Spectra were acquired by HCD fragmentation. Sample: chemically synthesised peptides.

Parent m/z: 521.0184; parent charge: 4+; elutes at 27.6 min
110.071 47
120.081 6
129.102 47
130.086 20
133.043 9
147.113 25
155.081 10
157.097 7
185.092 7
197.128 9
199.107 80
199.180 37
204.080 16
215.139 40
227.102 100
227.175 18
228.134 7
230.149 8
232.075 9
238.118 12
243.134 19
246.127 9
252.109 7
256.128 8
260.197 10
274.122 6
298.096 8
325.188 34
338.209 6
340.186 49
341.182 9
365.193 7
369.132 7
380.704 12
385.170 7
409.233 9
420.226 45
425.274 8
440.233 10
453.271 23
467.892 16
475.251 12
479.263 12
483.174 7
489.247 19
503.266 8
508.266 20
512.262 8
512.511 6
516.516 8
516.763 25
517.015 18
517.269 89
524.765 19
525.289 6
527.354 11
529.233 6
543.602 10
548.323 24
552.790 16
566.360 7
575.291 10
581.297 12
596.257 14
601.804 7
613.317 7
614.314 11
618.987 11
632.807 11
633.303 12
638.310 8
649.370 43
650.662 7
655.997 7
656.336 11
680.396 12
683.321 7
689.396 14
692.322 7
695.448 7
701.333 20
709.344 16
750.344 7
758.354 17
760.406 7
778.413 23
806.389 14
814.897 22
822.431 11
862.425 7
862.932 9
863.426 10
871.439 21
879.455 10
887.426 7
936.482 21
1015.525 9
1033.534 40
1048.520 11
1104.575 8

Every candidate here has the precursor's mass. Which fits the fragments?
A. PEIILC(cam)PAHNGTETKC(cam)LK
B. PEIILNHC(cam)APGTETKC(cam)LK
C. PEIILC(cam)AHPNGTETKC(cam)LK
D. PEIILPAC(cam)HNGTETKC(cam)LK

Candidate B, PEIILNHC(cam)APGTETKC(cam)LK.

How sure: confident
Fragment assignments: 147.113 [y1], 260.197 [y2], 420.226 [y3], 548.323 [y4], 649.370 [y5], 325.188 [y5^2+], 778.413 [y6], 879.455 [y7], 440.233 [y7^2+], 936.482 [y8], 1033.534 [y9], 517.269 [y9^2+], 1104.575 [y10], 552.790 [y10^2+], 632.807 [y11^2+], 701.333 [y12^2+], 467.892 [y12^3+], 758.354 [y13^2+], 814.897 [y14^2+], 543.602 [y14^3+], 871.439 [y15^2+], 581.297 [y15^3+], 618.987 [y16^3+], 227.102 [b2], 340.186 [b3], 453.271 [b4], 566.360 [b5], 680.396 [b6], 409.233 [b7^2+], 489.247 [b8^2+], 1048.520 [b9], 524.765 [b9^2+], 601.804 [b11^2+], 129.102 [y1-18], 130.086 [y1-17], 760.406 [y6-18], 380.704 [y6-18^2+], 862.425 [y7-17], 1015.525 [y9-18], 508.266 [y9-18^2+], 692.322 [y12-18^2+], 806.389 [y14-17^2+], 862.932 [y15-17^2+], 199.107 [a2], 425.274 [a4], 516.516 [prec-18^4+], 516.763 [prec-17^4+], 155.081 [int PG], 199.180 [int II-28], 204.080 [int C(cam)A-28], 215.139 [int EI-28], 227.175 [int II], 228.134 [int LN], 230.149 [int TK], 232.075 [int C(cam)A], 238.118 [int PGT-18], 243.134 [int EI], 246.127 [int C(cam)L-28], 252.109 [int NH], 256.128 [int PGT], 274.122 [int C(cam)L], 298.096 [int HC(cam)], 365.193 [int LNH], 369.132 [int HC(cam)A], 385.170 [int PGTE], 483.174 [int NHC(cam)A], 503.266 [int TKC(cam)L], 614.314 [int PGTETK], 110.071 [imm. H], 133.043 [imm. C(cam)], 517.015 [prec-17^4+ isotope], 633.303 [y11^2+ isotope]